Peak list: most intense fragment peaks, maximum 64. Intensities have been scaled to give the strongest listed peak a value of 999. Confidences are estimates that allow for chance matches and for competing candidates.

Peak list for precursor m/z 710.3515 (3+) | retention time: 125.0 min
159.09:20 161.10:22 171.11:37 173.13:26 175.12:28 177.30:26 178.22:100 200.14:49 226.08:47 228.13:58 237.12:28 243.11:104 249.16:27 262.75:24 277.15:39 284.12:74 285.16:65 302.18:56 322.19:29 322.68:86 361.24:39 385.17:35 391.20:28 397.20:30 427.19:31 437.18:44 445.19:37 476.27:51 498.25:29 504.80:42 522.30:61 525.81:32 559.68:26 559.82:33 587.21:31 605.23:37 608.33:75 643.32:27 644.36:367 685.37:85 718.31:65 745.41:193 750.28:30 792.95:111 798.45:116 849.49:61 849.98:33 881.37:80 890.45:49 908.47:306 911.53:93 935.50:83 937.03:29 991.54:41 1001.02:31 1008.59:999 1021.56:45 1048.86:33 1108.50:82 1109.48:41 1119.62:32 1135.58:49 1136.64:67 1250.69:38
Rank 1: LSEDC[+57.0215]LYLNIYTPADLTK [99%]
Modifications: carbamidomethylation on C5; Formula: C95H149N21O32S; Mass error: -3.4 ppm; Neutral mass: 2128.033 Da; Order not fixed by the main ion series: L1-D4, L8-N9, P13-A14, L16-K18
Explained peaks: {"173.13": "a2", "284.12": "int. PAD", "322.68": "y6^2+", "361.24": "y3", "385.17": "int. TPAD", "391.20": "int. YLN", "397.20": "int. PADL", "437.18": "int. C[+57.0215]LY", "445.19": "b4", "476.27": "y4", "587.21": "b5-H2O", "605.23": "b5", "644.36": "y6", "718.31": "b6", "745.41": "y7", "881.37": "b7", "890.45": "y8-H2O", "908.47": "y8", "1021.56": "y9", "1108.50": "b9"}
Probably co-isolated: GINQPIIYSIFR, charge 2, m/z 710.90; its peaks: b2 171.11, y1 175.12, b3 285.16, y2 322.19, y4 522.30, y5 685.37, y6 798.45, y7 911.53, y8 1008.59, y10 1250.69

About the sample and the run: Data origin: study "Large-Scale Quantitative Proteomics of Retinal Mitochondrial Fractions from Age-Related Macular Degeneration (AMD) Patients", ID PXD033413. Species: Homo sapiens. Sample details: material: retinal pigment epithelium, organelle-enriched fraction; clinical group: no AMD (Minnesota Grading System stage 1). Proteins were cut into peptides with trypsin. Which instrument? Orbitrap Fusion Lumos.